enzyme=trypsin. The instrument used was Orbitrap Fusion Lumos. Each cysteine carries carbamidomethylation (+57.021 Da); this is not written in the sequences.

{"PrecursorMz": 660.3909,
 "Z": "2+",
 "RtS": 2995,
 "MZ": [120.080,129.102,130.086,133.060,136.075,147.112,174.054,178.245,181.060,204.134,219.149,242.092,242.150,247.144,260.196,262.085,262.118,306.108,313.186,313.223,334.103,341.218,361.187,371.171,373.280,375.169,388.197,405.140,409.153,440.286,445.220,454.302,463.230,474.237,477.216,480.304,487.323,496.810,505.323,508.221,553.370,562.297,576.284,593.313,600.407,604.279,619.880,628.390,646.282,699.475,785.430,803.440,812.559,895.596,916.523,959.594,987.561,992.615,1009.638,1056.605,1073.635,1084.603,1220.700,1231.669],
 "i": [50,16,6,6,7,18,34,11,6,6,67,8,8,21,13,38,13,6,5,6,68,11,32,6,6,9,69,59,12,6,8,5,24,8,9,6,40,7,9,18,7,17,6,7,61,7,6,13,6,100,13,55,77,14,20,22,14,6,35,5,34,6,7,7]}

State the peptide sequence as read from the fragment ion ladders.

At charge 2+, a precursor m/z of 660.3909 gives a neutral mass of 1318.767 Da.

y ladder from the C-terminus, baseline water + proton = 19.018:
y1 147.112: +128.094 = K
y2 260.196: +113.084 = L/I
y3 373.280: +113.084 = L/I
y? 487.323: +114.043 = perhaps N, or G + G
y? 600.407: +113.084 = L/I
y? 699.475: +99.068 = V
y? 812.559: +113.084 = L/I
y? 959.594: +147.035 = M(+15.99)
y? 1073.635: +114.041 = N
y? 1220.700: +147.065 = F
Remaining mass between the last y ion and MH+: 99.07 = V

Stepping through the b ions from the N-terminus, beginning from a proton (1.007):
b2 247.144: +246.137 = tentatively F + V, order unknown
b3 361.187: +114.043 = N
b4 508.221: +147.034 = M(+15.99)

Putting the steps together: VFNM(+15.99)LVL{114.043}LLK. This is not a full sequence. Mass does not tell L from I, so L stands for either.

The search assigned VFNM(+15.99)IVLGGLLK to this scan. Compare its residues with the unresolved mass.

Gap 114.043 -> GG (114.043)
The peptide's calculated mass is 1318.768 Da.

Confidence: confident
Labelled peaks:
| m/z | ion |
|---|---|
| 147.112 | y1 +K |
| 260.196 | y2 +L |
| 373.280 | y3 +L |
| 487.323 | y5 +GG |
| 600.407 | y6 +L |
| 699.475 | y7 +V |
| 812.559 | y8 +I |
| 959.594 | y9 +M(+15.99) |
| 480.304 | y9²⁺ |
| 1073.635 | y10 +N |
| 1220.700 | y11 +F |
| 247.144 | b2 +VF |
| 361.187 | b3 +N |
| 508.221 | b4 +M(+15.99) |
| 129.102 | y1-H2O |
| 130.086 | y1-NH3 |
| 895.596 | y9-CH4SO |
| 1009.638 | y10-CH4SO |
| 1056.605 | y10-NH3 |
| 604.279 | b5-NH3 |
| 219.149 | a2 |
| 628.390 | precursor-CH4SO²⁺ |
| 262.085 | NM(+15.99) internal |
| 262.118 | FN internal |
| 341.218 | LGGL internal |
| 375.169 | NM(+15.99)I internal |
| 409.153 | FNM(+15.99) internal |
| 474.237 | NM(+15.99)IV internal |
| 120.080 | immonium F |